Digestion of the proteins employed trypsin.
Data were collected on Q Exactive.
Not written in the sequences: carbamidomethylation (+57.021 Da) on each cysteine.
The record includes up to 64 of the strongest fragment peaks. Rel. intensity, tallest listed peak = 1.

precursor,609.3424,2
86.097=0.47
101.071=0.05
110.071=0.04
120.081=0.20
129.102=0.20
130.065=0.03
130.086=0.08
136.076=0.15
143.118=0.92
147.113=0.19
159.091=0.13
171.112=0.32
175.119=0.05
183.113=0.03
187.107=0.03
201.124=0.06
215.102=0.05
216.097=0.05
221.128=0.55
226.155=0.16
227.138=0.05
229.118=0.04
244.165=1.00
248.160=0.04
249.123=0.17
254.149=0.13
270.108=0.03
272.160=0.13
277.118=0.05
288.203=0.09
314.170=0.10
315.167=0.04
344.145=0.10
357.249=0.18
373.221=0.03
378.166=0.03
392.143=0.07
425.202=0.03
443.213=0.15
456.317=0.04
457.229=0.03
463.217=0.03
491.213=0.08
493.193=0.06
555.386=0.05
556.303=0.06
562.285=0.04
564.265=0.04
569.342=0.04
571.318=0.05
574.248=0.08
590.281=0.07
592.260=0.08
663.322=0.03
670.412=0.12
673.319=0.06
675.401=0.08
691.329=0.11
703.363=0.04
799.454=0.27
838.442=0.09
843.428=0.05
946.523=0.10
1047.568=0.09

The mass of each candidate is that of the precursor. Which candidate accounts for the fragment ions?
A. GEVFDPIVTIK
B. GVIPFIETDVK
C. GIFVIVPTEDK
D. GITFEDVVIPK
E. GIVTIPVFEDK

D.

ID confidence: 0.99
Fragment assignments: y(2) 244.17, a(2) 143.12, int(TF-CO) 221.13, L/I immonium 86.10, b(2) 171.11, y(7) 799.45, F immonium 120.08, y(1)-H2O 129.10, y(1) 147.11, y(3) 357.25, int(TF) 249.12, y(2)-H2O 226.16, int(EDVV) 443.21, b(3) 272.16, b(3)-H2O 254.15, y(6) 670.41, int(DVV) 314.17, int(EDV) 344.15, y(8) 946.52, y(9) 1047.57, int(FEDV) 491.21, y(1)-NH3 130.09, int(FED) 392.14, int(TFED) 493.19, y(2)-NH3 227.14, int(FE) 277.12, y(5) 555.39, int(DV) 215.10, b(8)-H2O 843.43, y(4) 456.32, int(DV-CO) 187.11, int(TFE) 378.17